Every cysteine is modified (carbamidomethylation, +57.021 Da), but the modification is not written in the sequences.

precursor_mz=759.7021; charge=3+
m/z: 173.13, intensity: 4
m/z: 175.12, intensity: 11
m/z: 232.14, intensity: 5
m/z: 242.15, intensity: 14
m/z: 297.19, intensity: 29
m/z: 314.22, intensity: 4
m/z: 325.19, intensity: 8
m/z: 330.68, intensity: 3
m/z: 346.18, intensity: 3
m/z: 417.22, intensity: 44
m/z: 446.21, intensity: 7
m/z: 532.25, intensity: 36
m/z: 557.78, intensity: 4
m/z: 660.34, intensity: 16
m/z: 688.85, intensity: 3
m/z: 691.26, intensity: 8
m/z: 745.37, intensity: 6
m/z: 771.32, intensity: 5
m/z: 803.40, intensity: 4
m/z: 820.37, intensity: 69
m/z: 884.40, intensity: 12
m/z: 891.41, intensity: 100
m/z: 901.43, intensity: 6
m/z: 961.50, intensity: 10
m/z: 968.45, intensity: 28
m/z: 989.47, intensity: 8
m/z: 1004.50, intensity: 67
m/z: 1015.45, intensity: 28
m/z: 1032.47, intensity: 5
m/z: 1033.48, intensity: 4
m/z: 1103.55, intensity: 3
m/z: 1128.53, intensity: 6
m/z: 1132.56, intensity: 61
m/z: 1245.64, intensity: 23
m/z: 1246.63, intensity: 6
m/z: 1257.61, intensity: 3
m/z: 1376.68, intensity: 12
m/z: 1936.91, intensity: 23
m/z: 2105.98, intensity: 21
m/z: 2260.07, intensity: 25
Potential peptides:
1) [Carbamyl]-KGLSEDDLMIQLACKDANGR (prob. 90%)
Mods: carbamylation on the N-terminus
Precursor mass error: -2.0 ppm
Explained intensity: 83%
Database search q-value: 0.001
Residues whose order the peaks leave open: G2-L3, S4-D7
Fragment annotation:
175.12 y1
232.14 y2
242.15 IQ internal
314.22 a3
325.19 b3-NH3
330.68 y6²⁺
346.18 y3
417.22 y4
446.21 y8²⁺
532.25 y5
557.78 y10-H2O²⁺
660.34 y6
688.85 y12²⁺
745.37 y13²⁺
771.32 b7-NH3
820.37 y7
884.40 b8-NH3
891.41 y8
901.43 b8
968.45 y17²⁺
1004.50 y9
1015.45 b9-NH3
1032.47 b9
1128.53 b10-NH3
1132.56 y10
1245.64 y11
1376.68 y12
2105.98 y19

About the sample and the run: The analysed material came from Nitrososphaera viennensis EN76. enzyme=trypsin. Spectra were acquired on Q Exactive Plus. Fragment peaks have been charge-reduced to 1+ wherever their charge could be determined.